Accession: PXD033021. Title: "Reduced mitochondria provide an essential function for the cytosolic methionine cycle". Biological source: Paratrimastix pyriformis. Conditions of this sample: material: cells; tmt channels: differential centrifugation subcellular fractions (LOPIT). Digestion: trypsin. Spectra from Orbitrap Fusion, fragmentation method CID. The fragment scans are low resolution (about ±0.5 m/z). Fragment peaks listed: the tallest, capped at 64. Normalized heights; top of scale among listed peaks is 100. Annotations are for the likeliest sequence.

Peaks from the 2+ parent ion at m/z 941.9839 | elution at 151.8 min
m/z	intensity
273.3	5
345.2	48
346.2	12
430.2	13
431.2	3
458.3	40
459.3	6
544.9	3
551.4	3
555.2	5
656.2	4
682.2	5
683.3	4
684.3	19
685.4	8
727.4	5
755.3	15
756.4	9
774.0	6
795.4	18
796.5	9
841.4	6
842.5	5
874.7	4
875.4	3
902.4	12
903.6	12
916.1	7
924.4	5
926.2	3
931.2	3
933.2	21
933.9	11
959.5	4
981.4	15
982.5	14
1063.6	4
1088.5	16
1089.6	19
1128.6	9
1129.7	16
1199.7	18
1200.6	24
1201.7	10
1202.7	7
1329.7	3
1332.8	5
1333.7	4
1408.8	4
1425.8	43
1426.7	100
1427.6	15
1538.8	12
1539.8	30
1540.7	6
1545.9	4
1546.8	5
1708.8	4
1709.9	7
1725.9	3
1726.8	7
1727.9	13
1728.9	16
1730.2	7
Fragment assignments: 551.4: y4, 682.2: y5 +M, 795.4: y6 +L, 924.4: y7 +Q[Deamidated], 981.4: y8 +G, 1128.6: y9 +F, 1199.7: y10 +A, 1425.8: y12 +PE, 1538.8: y13 +L, 345.2: b1 +[TMT6plex]-D, 458.3: b2 +L, 555.2: b3 +P, 684.3: b4 +E, 755.3: b5 +A, 902.4: b6 +F, 959.5: b7 +G, 1088.5: b8 +Q[Deamidated], 1332.8: b10 +LM, 1545.9: b12 +NV, 1708.8: b13 +Y, 430.2: a2, 727.4: a5, 933.2: p-H2O²⁺, 459.3: b2 isotope, 685.4: b4 isotope, 796.5: y6 isotope, 1333.7: b10 isotope
Top hit: [TMT6plex]-DLPEAFGQ[Deamidated]LMNVYR [0.99]
Mods: a TMT 6/10/11-plex tag on the N-terminus and deamidation on Q8 | Formula: C82[13C]4H132N19[15N]O25S | Calculated monoisotopic mass: 1881.9498 Da | Precursor mass error: +1.8 ppm | Explained intensity: 47% | Protein's organism: Paratrimastix pyriformis | Residues the ladder does not order: N11-V12